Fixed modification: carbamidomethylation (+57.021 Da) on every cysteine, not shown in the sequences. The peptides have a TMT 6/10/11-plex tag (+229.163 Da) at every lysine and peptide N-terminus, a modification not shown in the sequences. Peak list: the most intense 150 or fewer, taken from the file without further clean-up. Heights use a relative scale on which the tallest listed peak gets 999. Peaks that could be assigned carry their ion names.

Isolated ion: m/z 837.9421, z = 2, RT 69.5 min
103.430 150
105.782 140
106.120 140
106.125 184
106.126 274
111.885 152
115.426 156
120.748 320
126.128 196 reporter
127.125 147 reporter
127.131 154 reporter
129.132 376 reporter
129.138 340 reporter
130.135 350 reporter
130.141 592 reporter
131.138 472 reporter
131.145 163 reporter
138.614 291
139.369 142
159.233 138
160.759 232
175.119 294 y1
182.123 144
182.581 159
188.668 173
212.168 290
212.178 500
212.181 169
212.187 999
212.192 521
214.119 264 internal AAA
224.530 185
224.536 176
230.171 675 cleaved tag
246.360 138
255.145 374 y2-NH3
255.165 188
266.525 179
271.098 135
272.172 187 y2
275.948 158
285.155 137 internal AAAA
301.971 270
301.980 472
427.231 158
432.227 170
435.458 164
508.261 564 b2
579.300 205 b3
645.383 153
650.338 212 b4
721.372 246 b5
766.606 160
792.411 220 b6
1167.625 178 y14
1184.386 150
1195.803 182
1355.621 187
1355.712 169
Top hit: YDAAAAAAAAAAANPR (highly likely, 90%)
Mods: only the fixed ones | Formula: C69[13C]4H116N21[15N]O23 | Bonds covered: 7 of 15 | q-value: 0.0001 | Observed mass: 1673.870 Da | Stretches of unproven order: Y1-D2, A7-N14

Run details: Species of origin: Drosophila melanogaster. Recorded for this sample: material: whole embryos; time: 3-5 h after egg laying (post-MZT); extract: iPOND streptavidin pull-down of EdU-labelled nascent chromatin; multiplexed conditions: EdU pulse and thymidine chase replicates. Proteolysis: trypsin. Method used for fragmentation: HCD.